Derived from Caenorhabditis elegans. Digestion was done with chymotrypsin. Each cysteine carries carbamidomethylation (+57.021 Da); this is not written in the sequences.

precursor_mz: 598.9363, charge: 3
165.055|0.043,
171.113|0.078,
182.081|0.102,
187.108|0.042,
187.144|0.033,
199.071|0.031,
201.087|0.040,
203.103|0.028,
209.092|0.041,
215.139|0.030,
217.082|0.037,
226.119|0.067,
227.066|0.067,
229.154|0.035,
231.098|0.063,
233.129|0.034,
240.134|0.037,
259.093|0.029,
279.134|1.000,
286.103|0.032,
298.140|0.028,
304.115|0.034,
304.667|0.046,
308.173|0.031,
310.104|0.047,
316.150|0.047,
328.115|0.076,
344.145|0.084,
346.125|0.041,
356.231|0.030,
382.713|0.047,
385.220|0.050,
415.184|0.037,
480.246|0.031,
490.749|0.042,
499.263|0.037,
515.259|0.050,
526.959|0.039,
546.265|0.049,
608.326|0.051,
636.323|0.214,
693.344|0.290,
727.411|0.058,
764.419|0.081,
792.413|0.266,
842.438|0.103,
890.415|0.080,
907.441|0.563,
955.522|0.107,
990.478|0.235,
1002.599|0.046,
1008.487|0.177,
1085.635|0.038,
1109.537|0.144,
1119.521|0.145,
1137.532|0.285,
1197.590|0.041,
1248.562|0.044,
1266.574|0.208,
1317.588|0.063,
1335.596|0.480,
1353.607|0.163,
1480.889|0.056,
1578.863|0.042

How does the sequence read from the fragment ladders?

Charge 3+ and m/z 598.9363 put the neutral mass of the precursor at 1793.787 Da.

b series, read from the N-terminus, beginning at a proton (1.007):
b? 385.220: +384.213 = a stretch that the mass alone does not identify
b? 499.263: +114.043 = N
b? 636.323: +137.060 = H
b? 693.344: +57.021 = G
b? 792.413: +99.069 = V
b? 907.441: +115.028 = D
b? 1008.487: +101.046 = T
b? 1137.532: +129.045 = E
b? 1266.574: +129.042 = E
b? 1353.607: +87.033 = S
Step from the last b ion to MH+ less water: 423.18 = a stretch that the mass alone does not identify

Together the steps give (384.213 Da)NHGVDTEES(423.18 Da), with each open stretch written as its mass.

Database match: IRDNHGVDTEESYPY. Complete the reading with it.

384.213 = IRD (calculated 384.212)
423.18 = YPY (calculated 423.179)
Whole peptide: calculated 1793.786 Da, measured 1793.787.

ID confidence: 0.99
Matched peaks: {"y1": 182.08, "y2": 279.13, "b3": 385.22, "b4": 499.26, "b5": 636.32, "b6": 693.34, "b7": 792.41, "b8": 907.44, "b9": 1008.49, "b10": 1137.53, "b11": 1266.57, "b12": 1353.61, "b8-NH3": 890.42, "b9-H2O": 990.48, "b10-H2O": 1119.52, "b11-H2O": 1248.56, "b12-H2O": 1335.60, "a5": 608.33, "a7": 764.42, "a10": 1109.54, "internal-DT-H2O": 199.07, "internal-TE-CO": 203.10, "internal-DT": 217.08, "internal-TE": 231.10, "internal-EE": 259.09, "internal-VDT-H2O": 298.14, "internal-VDT": 316.15, "internal-DTE-H2O": 328.12, "internal-DTE": 346.13}